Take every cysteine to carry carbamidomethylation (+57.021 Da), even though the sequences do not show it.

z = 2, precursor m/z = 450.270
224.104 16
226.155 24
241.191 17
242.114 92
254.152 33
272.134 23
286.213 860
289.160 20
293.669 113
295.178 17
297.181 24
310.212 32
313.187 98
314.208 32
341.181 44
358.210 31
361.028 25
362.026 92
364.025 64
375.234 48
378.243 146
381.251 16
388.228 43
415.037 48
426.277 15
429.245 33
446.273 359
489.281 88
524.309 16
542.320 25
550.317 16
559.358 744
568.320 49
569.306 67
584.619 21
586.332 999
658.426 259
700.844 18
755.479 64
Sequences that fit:
#1 SGPVIAK(lac)R, 0.90
Calculated monoisotopic mass: 898.5236 Da
Share of listed intensity explained: 43%
Bond coverage: 5 of 7
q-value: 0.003
Protein: Formin-binding protein 4 (FNBP4, Q8N3X1)
Residues: 291-298
Species: Homo sapiens
Neutral mass: 898.525 Da
Order not shown by the fragments: S1-G2, K7-R8
Peaks accounted for: 375.234 -> y2; 446.273 -> y3; 559.358 -> y4; 658.426 -> y5; 755.479 -> y6; 378.243 -> y6(2+); 242.114 -> b3; 341.181 -> b4; 358.210 -> y2-NH3; 429.245 -> y3-NH3; 224.104 -> b3-H2O; 313.187 -> a4; 254.152 -> int(GPV); 310.212 -> int(PVI); 381.251 -> int(PVIA)

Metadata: organism=Homo sapiens. Conditions of this sample: strain: HepG2; material: cells; health: hepatoblastoma; genotype: wild type; extract: lysine lactylation peptide enrichment (pan anti-Kla). Proteins were digested with trypsin. Fragmentation: HCD; instrument: Q Exactive HF.